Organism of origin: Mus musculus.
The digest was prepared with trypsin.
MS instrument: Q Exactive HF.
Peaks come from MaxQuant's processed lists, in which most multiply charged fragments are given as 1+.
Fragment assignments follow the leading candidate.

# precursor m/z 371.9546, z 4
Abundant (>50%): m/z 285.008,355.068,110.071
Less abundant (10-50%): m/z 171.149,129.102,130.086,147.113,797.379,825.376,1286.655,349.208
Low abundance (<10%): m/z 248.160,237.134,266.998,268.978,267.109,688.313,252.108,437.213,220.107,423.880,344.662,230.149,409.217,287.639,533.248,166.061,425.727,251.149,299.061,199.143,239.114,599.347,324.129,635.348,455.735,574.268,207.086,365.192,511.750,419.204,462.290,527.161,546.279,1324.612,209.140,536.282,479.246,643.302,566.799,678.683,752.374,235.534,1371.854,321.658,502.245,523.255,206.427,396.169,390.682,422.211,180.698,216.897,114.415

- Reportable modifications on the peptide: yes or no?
  The answer is no.

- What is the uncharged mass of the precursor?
  M = (m/z − 1.00728) × 4 = 1483.789 Da.

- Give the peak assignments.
  147.11 y1, 248.16 y2, 349.21 y3, 462.29 y4, 599.35 y5, 425.73 y7++, 1286.66 y11, 199.14 b2, 635.35 b6, 129.10 y1-H2O, 130.09 y1-NH3, 230.15 y2-H2O, 566.80 y10-NH3++, 171.15 a2, 324.13 internal HEG, 365.19 internal LHN, 422.21 internal GLHN, 437.21 internal HEGL, 110.07 H immonium

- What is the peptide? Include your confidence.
  * VVHEGLHNHLTTK - very strong